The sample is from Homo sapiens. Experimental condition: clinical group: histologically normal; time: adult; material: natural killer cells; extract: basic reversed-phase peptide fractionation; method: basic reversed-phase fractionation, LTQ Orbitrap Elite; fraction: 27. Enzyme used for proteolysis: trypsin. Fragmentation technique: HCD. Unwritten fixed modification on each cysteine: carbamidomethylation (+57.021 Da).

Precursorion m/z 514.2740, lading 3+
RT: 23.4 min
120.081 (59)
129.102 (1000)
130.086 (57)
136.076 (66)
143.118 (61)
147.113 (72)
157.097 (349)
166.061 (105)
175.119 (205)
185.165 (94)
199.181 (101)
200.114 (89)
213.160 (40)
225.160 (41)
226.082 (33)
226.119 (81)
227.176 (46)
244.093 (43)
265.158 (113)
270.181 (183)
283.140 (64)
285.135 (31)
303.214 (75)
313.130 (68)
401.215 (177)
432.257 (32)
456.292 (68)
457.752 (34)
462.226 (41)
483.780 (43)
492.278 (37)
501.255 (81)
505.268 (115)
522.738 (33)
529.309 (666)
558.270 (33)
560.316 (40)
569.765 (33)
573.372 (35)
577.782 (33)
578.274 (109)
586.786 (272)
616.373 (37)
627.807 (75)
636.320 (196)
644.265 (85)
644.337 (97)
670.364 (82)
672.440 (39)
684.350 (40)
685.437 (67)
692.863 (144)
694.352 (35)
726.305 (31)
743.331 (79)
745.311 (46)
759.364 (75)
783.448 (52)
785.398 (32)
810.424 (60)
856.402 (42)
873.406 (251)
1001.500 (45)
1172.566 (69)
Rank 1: [Carbamyl]-ILVGNKNDDPERK
How sure: confident
Other candidates: nothing close
Modifications: carbamylation on the N-terminus; Formula: C64H109N21O23; Theoretical neutral mass: 1539.8005 Da; Matched intensity: 63%; Cleavages seen: 11 of 12; Protein's organism: Homo sapiens; Precursor neutral mass: 1539.800 Da
Matched peaks: y1 at 147.113; y2 at 303.214; y3 at 432.257; y4 at 529.309; y4++ at 265.158; y5 at 644.337; y6 at 759.364; y7 at 873.406; y8 at 1001.500; y8++ at 501.255; y10 at 1172.566; y10++ at 586.786; y11++ at 636.320; y12++ at 692.863; b1 at 157.097; b2 at 270.181; y1-NH3 at 130.086; y10-H2O++ at 577.782; y10-NH3++ at 578.274; y11-NH3++ at 627.807; y12-NH3++ at 684.350; a1 at 129.102; int. LV-CO at 185.165; int. LV at 213.160